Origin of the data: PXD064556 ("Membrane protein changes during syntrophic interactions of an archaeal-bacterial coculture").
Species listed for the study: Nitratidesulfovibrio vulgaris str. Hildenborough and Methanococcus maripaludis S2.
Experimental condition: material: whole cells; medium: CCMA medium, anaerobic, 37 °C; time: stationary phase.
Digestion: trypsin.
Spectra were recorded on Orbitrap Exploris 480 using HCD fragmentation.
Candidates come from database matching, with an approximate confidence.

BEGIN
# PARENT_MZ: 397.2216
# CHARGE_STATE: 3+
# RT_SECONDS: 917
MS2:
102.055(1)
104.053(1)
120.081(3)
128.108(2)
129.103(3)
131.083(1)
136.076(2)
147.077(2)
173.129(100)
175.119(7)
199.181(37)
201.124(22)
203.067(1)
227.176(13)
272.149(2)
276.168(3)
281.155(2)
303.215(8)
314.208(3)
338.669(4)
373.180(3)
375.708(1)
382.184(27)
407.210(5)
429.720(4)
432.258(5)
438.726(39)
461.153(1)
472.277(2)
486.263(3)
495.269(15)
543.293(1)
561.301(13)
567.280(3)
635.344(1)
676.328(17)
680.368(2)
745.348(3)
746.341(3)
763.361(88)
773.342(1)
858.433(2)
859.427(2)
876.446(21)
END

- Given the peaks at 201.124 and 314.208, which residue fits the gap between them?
  The two peaks differ by 113.084; this matches leucine or isoleucine (L/I), residue mass 113.084.

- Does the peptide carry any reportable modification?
  No.

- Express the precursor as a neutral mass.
  The value is 1188.643 Da, the product of (m/z − 1.00728) and 3.

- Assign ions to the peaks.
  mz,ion
175.12,y1
303.22,y2
432.26,y3
561.30,y4
281.16,y4++
676.33,y5
338.67,y5++
763.36,y6
382.18,y6++
876.45,y7
438.73,y7++
495.27,y8++
201.12,b2
314.21,b3
543.29,y4-H2O
272.15,y4-H2O++
745.35,y6-H2O
746.34,y6-NH3
373.18,y6-H2O++
858.43,y7-H2O
859.43,y7-NH3
429.72,y7-H2O++
486.26,y8-H2O++
173.13,a2
199.18,internal LI-CO
203.07,internal SD
227.18,internal LI
461.15,internal SDEE
102.06,imm. E

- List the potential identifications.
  {"SLILSDEEKR": "99%"}